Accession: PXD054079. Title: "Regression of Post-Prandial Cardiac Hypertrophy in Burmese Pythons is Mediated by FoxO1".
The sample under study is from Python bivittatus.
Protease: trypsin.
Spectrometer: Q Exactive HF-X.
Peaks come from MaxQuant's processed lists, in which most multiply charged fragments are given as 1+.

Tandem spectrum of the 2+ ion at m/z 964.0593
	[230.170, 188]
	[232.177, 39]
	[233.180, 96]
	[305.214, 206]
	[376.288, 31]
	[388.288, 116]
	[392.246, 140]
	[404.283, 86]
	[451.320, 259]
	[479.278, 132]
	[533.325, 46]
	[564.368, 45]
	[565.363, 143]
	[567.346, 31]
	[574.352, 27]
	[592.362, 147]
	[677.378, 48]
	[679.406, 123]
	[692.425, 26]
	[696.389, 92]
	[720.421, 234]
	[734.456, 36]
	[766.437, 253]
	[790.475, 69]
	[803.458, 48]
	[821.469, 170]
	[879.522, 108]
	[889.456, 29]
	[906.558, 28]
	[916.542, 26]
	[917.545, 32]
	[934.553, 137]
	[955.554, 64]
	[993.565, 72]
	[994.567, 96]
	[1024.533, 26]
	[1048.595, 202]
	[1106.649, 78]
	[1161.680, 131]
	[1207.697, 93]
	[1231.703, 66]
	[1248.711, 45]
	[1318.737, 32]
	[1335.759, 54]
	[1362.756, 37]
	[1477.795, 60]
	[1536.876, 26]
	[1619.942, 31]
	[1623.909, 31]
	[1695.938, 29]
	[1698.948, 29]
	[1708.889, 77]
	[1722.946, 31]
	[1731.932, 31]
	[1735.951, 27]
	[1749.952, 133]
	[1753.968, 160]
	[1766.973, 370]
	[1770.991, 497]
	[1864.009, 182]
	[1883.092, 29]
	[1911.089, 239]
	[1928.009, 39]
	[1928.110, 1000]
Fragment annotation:
451.320 → y1
565.363 → y2
679.406 → y3
766.437 → y4
879.522 → y5
993.565 → y6
1106.649 → y7
1207.697 → y8
1335.759 → y9
392.246 → b1
479.278 → b2
592.362 → b3
720.421 → b4
821.469 → b5
934.553 → b6
1048.595 → b7
1161.680 → b8
1248.711 → b9
1362.756 → b10
1318.737 → y9-NH3
574.352 → b3-H2O
803.458 → b5-H2O
916.542 → b6-H2O
564.368 → a3
692.425 → a4
906.558 → a6
955.554 → parent-NH3++
305.214 → tag ion
Interpretation: (tmtpro)-SSLQTLNLSNNK(tmtpro)
Confidence: 99%
Could also be: -
Calculated monoisotopic mass: 1926.1031 Da; Error: +0.5 ppm; Bonds covered: 11 of 11; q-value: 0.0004; Taxon: Python bivittatus